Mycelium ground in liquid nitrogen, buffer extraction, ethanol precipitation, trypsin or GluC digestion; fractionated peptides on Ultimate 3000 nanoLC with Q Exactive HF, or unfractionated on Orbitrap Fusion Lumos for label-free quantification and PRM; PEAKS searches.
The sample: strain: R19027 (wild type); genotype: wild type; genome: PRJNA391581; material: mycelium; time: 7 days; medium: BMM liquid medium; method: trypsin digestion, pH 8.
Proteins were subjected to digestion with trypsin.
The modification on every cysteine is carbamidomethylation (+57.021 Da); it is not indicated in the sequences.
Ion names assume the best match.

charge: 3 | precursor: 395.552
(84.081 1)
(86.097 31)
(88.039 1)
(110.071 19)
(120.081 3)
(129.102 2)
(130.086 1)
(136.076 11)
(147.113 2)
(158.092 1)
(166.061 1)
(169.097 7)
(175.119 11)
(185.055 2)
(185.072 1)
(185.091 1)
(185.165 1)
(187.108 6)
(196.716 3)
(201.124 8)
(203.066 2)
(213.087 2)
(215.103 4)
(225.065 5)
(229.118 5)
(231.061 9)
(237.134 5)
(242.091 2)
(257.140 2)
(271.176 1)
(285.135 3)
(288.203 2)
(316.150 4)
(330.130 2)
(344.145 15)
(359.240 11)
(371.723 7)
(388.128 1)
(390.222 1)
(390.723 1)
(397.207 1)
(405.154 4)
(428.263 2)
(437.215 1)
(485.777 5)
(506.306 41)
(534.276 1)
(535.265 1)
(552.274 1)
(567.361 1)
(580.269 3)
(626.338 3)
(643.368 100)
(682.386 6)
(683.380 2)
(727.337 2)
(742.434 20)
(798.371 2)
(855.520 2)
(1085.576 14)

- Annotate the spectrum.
  175.119 [y1 +R]; 288.203 [y2 +L]; 359.240 [y3 +A]; 506.306 [y4 +F]; 643.368 [y5 +H]; 742.434 [y6 +V]; 371.723 [y6++]; 855.520 [y7 +L]; 428.263 [y7++]; 485.777 [y8++ +D]; 1085.576 [y9 +D]; 215.103 [b2 +VD]; 330.130 [b3 +D]; 158.092 [y1-NH3]; 271.176 [y2-NH3]; 626.338 [y5-NH3]; 187.108 [a2]; 201.124 [DL-CO internal]; 203.066 [DD-CO internal]; 229.118 [DL internal]; 231.061 [DD internal]; 237.134 [VH internal]; 257.140 [HF-CO internal]; 285.135 [HF internal]; 344.145 [DDL internal]; 86.097 [immonium L/I]; 88.039 [immonium D]; 110.071 [immonium H]; 120.081 [immonium F]

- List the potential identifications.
  1. VDDLVHFALR [99%]

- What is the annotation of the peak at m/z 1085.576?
  At m/z 1085.576: y9, corresponding to the last 9 residues (DDLVHFALR), charge 1+.

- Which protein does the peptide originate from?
  mitochondrial processing peptidase (SMACR_05811, A0A8S8ZMY7), residues 296 to 305.

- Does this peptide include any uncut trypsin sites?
  None were missed.

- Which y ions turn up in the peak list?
  y1, y2, y3, y4, y5, y6, y7, y8 and y9.